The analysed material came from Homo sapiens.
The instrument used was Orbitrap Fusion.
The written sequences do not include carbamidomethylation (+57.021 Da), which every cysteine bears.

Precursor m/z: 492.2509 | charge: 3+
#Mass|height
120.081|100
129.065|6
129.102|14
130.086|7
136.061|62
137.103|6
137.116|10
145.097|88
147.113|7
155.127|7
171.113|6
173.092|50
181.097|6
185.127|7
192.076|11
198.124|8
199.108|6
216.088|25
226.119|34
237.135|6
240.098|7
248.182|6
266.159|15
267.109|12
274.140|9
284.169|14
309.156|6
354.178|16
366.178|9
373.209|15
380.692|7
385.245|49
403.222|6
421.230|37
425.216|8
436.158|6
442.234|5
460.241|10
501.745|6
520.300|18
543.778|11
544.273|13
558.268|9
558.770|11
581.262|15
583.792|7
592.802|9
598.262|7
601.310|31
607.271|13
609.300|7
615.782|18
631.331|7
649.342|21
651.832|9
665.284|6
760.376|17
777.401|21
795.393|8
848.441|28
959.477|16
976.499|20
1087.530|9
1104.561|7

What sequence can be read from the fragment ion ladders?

Precursor: m/z 492.2509; charge: 3+; neutral mass: 1473.731 Da.

The y ions, taken from the C-terminus, build up from water plus a proton (19.018):
y1 155.127: +136.109 = K(+8.01)
y2 284.169: +129.042 = E
y3 421.230: +137.061 = H
y4 520.300: +99.070 = V
y5 649.342: +129.042 = E
y6 777.401: +128.059 = Q
y7 848.441: +71.040 = A
y8 976.499: +128.058 = Q
y9 1104.561: +128.062 = Q
The last y ion falls 370.18 short of MH+, which corresponds to residues left unassigned

Beginning at a proton (1.007), read the b ions from the N-terminus:
b2 173.092: +172.085 = tentatively A + T, order unknown
b3 274.140: +101.048 = T

Given the precursor mass, the b ion at 274.140 and the y ion at 1104.561 break bonds that are 97.04 apart: P

Result: [172.085]TPQQAQEVHEK[+8.0142], incomplete where a mass is shown.

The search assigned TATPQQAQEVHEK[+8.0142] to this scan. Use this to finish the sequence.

Gap 172.085 -> TA (172.085)
The peptide's calculated mass is 1473.730 Da.

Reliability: secure
Matched peaks: y1-H2O = 137.116 | a2 = 145.097 | y1 = 155.127 | internal-TP-CO = 171.113 | b2 = 173.092 | internal-TP-H2O = 181.097 | internal-PQ-CO = 198.124 | internal-TP = 199.108 | internal-PQ = 226.119 | internal-VH = 237.135 | y2-H2O = 266.159 | internal-HE = 267.109 | b3 = 274.140 | y2 = 284.169 | internal-PQQ = 354.178 | internal-EVH = 366.178 | y6-NH3(2+) = 380.692 | y3-H2O = 403.222 | y3 = 421.230 | internal-PQQA = 425.216 | y4 = 520.300 | y9-H2O(2+) = 543.778 | y9-NH3(2+) = 544.273 | y10-NH3(2+) = 592.802 | y10(2+) = 601.310 | b6-H2O = 609.300 | y5-H2O = 631.331 | y5 = 649.342 | y11(2+) = 651.832 | y6-NH3 = 760.376 | y6 = 777.401 | y7 = 848.441 | y8-NH3 = 959.477 | y8 = 976.499 | y9-NH3 = 1087.530 | y9 = 1104.561